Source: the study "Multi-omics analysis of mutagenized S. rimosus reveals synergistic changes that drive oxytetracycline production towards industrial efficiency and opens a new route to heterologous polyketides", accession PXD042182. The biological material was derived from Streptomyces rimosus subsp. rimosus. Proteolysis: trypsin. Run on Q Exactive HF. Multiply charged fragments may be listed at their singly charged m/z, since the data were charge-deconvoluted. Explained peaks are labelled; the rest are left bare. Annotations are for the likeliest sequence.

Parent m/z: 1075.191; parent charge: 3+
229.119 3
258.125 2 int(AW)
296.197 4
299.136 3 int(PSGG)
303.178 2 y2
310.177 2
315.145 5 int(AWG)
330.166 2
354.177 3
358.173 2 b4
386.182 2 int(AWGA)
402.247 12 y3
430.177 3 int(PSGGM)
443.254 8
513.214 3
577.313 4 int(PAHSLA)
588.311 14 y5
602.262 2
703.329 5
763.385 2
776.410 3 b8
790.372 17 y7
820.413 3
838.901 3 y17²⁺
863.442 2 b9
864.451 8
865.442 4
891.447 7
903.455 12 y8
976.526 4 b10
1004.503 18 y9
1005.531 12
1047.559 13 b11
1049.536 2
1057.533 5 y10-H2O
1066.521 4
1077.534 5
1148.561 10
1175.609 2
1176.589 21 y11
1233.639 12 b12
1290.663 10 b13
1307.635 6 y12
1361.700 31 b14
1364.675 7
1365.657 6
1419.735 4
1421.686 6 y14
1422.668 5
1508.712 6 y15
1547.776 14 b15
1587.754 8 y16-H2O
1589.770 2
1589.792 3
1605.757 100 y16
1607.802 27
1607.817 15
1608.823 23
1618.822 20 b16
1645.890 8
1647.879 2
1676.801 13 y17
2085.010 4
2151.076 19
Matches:
* TAQGLPAHSLAWGAWAPSGGMTATLSDADVQR, probability 99%
Modifications: none
Calculated monoisotopic mass: 3222.5516 Da
Explained intensity: 64%
Backbone bonds with an ion: 20 of 31
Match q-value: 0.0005
Residues whose order the peaks leave open: T1-G4, L5-H8, T22-A23, S26-D27, A28-D29, Q31-R32